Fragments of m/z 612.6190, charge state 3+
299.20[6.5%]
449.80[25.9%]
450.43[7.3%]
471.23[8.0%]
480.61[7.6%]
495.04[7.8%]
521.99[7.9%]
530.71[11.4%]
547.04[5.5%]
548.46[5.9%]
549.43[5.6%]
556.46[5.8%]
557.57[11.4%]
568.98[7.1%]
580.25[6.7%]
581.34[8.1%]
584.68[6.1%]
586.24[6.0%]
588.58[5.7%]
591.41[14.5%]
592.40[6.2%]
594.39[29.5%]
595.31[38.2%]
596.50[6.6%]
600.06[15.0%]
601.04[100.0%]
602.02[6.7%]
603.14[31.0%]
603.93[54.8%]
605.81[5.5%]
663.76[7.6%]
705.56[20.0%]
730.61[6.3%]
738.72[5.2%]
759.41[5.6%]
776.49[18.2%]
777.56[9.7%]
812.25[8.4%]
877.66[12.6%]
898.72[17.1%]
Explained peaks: 705.56 (y6); 776.49 (y7); 877.66 (y8); 556.46 (y10²⁺); 812.25 (b7); 530.71 (b9²⁺); 730.61 (b13²⁺); 557.57 (b10-H2O²⁺); 601.04 (b11-H2O²⁺); 777.56 (y7+i)
Peptide matches: {"QQDHSESFTASQLTEK": 0.90}
PTMs: none
Calculated mass: 1834.8333 Da
Error: +1.0 ppm
Backbone bonds with an ion: 6 of 15

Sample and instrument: Taxonomy: Selaginella moellendorffii. Sample details: run type: fraction series; material: green tissue; extract: native protein extract, size exclusion chromatography; fraction: SEC fraction 06. Enzymatic digestion was performed using trypsin. Source instrument: Orbitrap Fusion Lumos. MS2 resolution: low (0.5 m/z tolerance).